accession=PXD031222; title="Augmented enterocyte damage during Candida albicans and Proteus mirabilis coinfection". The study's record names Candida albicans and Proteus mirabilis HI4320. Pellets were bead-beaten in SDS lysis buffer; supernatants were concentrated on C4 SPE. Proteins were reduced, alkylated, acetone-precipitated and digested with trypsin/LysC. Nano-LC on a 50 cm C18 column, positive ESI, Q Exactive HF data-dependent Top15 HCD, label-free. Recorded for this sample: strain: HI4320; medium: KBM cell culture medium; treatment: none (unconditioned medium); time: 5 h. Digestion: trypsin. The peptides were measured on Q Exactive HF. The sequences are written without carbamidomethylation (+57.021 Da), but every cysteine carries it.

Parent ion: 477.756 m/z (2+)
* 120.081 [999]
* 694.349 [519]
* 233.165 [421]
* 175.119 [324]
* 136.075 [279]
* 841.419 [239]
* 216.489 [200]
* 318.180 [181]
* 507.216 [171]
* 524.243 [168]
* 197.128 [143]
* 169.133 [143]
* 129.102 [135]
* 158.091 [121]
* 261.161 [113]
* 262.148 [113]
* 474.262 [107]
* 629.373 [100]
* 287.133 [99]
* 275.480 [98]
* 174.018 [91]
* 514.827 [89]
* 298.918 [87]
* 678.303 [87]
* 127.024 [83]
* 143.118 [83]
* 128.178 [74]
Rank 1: IFGIYGER (confidence 99%)
Elemental formula: C45H67N11O12 | Theoretical neutral mass: 953.4971 Da | Backbone bonds with an ion: 5 of 7 | Organism: Proteus mirabilis | Observed mass: 953.497 Da | Stretches of unproven order: Y5-E7
Identified fragments:
F immonium	120.081
Y immonium	136.075
y1-NH3+	158.091
y1+	175.119
a2+	233.165
b2+	261.161
y2-NH3+	287.133
b3+	318.180
y4-NH3+	507.216
y4+	524.243
y6+	694.349
y7+	841.419